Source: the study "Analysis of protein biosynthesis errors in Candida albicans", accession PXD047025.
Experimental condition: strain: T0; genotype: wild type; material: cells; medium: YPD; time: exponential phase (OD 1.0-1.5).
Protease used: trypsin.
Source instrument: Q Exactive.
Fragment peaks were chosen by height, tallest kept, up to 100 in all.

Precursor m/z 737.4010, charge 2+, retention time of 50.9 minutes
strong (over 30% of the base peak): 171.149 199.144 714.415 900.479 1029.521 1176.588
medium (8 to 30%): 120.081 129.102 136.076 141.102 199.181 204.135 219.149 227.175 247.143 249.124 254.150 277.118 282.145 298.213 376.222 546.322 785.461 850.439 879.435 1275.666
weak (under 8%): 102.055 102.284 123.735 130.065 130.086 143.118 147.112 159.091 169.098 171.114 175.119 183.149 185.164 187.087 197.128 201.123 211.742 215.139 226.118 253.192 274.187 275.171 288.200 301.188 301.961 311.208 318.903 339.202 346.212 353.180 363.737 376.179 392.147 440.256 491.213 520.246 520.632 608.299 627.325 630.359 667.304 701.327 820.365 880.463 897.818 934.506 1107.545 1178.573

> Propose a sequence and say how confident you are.
VVVFEDAPAGITAGK
Estimated probability: 99%

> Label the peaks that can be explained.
[(102.055, "imm(E)"), (120.081, "imm(F)"), (129.102, "y(1)-H2O"), (130.086, "y(1)-NH3"), (141.102, "internal-AP-CO"), (143.118, "internal-GI-CO"), (147.112, "y(1)"), (169.098, "internal-AP"), (171.114, "internal-GI"), (171.149, "a(2)"), (197.128, "internal-IT-H2O"), (199.144, "b(2)"), (204.135, "y(2)"), (215.139, "internal-IT"), (219.149, "internal-VF-CO"), (226.118, "internal-PAG"), (247.143, "internal-VF"), (249.124, "internal-FE-CO"), (275.171, "y(3)"), (277.118, "internal-FE"), (298.213, "b(3)"), (339.202, "internal-PAGI"), (346.212, "internal-VVF"), (376.222, "y(4)"), (392.147, "internal-FED"), (491.213, "internal-VFED"), (546.322, "y(6)"), (714.415, "y(8)"), (900.479, "y(10)"), (1029.521, "y(11)"), (1176.588, "y(12)"), (1275.666, "y(13)")]

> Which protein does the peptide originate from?
Glycerol-1-phosphatase (RHR2, Q5A7M9), residues 176 to 190.